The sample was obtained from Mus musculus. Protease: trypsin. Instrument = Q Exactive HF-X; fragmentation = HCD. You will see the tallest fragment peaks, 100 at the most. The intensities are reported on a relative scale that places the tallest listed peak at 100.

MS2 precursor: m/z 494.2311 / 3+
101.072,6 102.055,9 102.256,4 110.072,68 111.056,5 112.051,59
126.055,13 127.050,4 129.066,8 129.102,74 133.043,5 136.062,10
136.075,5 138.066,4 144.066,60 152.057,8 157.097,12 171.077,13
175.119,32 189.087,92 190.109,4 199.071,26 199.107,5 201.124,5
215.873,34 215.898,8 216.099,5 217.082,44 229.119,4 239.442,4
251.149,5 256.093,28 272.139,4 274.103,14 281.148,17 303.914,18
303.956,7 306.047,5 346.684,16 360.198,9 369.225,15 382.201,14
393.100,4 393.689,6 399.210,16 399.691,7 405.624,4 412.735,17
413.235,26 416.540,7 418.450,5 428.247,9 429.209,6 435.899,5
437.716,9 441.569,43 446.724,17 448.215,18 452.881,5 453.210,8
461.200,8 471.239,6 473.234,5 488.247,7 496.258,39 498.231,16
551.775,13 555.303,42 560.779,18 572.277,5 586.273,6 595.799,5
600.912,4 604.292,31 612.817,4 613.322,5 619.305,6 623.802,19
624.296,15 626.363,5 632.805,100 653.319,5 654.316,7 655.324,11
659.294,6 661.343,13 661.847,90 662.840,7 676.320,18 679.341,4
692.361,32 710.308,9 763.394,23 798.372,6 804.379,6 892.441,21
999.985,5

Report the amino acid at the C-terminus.
That is arginine (R).

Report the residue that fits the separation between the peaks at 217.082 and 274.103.
The gap equals 57.021 and corresponds to glycine (G), which has a residue mass of 57.021.

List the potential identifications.
DTGSEVEAHGVSHR, 99%

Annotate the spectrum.
102.06 [imm(E)] | 110.07 [imm(H)] | 129.10 [int(GV-CO)] | 157.10 [int(GV)] | 175.12 [y1+] | 189.09 [a2+] | 199.07 [b2-H2O+] | 201.12 [int(EV-CO)] | 217.08 [b2+] | 229.12 [int(EV)] | 256.09 [b3-H2O+] | 274.10 [b3+] | 346.68 [y6++] | 382.20 [y7++] | 399.21 [y3+] | 437.72 [y8-H2O++] | 446.72 [y8++] | 496.26 [y9++] | 551.78 [y10-H2O++] | 555.30 [y5+] | 560.78 [y10++] | 604.29 [y11++] | 623.80 [y12-H2O++] | 624.30 [y12-NH3++] | 632.81 [y12++] | 692.36 [y6+] | 763.39 [y7+] | 892.44 [y8+]

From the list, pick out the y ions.
y1, y3, y5, y6, y7, y8, y9, y10, y11 and y12.

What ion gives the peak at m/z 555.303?
mz=555.303; ion=y5+; description=the last 5 residues (GVSHR), charge 1+